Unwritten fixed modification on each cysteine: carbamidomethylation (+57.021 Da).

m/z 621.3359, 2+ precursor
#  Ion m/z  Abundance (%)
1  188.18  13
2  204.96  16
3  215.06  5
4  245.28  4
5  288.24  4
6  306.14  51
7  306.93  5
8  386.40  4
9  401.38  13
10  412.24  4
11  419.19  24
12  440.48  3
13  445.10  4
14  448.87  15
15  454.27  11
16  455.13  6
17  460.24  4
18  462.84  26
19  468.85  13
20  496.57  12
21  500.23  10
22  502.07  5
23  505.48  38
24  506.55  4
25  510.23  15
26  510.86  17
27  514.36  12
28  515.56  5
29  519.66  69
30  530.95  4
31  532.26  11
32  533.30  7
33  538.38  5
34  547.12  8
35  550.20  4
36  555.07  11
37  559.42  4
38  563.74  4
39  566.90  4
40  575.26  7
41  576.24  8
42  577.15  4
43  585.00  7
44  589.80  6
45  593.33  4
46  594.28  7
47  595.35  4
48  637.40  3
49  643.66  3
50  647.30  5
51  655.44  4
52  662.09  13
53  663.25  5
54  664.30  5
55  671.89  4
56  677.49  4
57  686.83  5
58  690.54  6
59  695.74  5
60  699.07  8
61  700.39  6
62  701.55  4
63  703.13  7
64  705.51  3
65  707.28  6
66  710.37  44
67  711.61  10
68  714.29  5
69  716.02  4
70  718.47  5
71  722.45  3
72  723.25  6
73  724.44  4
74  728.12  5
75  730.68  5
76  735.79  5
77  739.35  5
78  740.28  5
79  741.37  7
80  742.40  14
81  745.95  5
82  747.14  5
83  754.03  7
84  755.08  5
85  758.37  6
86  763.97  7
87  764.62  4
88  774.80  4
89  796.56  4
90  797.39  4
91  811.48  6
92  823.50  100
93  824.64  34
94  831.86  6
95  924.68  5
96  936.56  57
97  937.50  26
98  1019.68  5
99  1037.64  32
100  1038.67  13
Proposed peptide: DNRNPIILTW
Confidence: 99%
Other candidates: none close
Modified residues: none
Precursor mass error: +0.7 ppm
Share of listed intensity explained: 44%
Precursor neutral mass: 1240.657 Da
Order taken from the database: D1-N4, P5-I6
Peak annotations:
ion	m/z
y1+	204.96
y2+	306.14
y3+	419.19
b8++	468.85
b4+	500.23
y4-H2O+	514.36
y4-H2O+ isotope	515.56
y4+	532.26
y9-H2O++	555.07
b6+	710.37
y6+	742.40
b7+	823.50
b7+ isotope	824.64
b8+	936.56
b8+ isotope	937.50
b9+	1037.64
b9+ isotope	1038.67

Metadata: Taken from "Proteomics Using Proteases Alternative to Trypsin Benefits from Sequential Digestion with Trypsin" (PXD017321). Sample: Schizosaccharomyces pombe OY26. Recorded for this sample: strain: oy26; material: whole cell lysate; extract: in-gel digest with AspN. Cleaved with Asp-N. Run on LTQ Orbitrap Elite, fragmented with CID. Expect fragment mass errors of up to 0.5 m/z.